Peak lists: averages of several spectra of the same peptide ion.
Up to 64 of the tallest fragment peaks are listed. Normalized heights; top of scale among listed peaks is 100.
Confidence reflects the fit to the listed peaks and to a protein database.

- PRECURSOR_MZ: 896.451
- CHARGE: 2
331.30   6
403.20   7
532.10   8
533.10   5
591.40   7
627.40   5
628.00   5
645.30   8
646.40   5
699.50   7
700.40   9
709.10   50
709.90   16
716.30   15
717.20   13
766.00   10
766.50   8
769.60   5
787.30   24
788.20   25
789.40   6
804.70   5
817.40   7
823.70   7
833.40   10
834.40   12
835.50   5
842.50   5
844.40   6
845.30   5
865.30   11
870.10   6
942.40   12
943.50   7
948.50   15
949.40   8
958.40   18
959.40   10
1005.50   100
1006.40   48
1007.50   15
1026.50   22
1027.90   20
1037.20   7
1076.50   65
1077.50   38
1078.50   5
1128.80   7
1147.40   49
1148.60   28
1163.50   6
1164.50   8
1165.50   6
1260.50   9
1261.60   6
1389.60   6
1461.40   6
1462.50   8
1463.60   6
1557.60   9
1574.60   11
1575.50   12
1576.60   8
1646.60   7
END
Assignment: C[+57.0215]LEELAAGNNEFLLAK
Confidence: firm
Alternative assignments: none
Calculated mass: 1790.8873 Da | Intensity explained: 59% | Cleavages seen: 10 of 15 | Source protein: 5'-deoxynucleotidase YfbR (yfbR, P76491) | Location: 145-160 | Order taken from the database: C1-E3, N10-E11, F12-L13, A15-K16
Ions assigned: y9 at 1005.50 | y10 at 1076.50 | y11 at 1147.40 | y9+i at 1006.40 | y10+i at 1077.50 | y11+i at 1148.60 | b7 at 787.30 | b9 at 958.40 | y8 at 948.50 | b6 at 716.30 | y7 at 834.40 | b14+i at 1575.50 | b14 at 1574.60 | b9+i at 959.40 | b14-NH3 at 1557.60 | y12 at 1260.50 | y8+i at 949.40 | b5 at 645.30 | b4 at 532.10 | b3 at 403.20 | y5 at 591.40 | y7-NH3 at 817.40 | y12+i at 1261.60 | b8 at 844.40 | y13 at 1389.60 | y3 at 331.30 | y7+i at 835.50

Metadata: Species of origin: Escherichia coli. Fragmentation method: CID. Fragment m/z values are accurate only to about 0.5.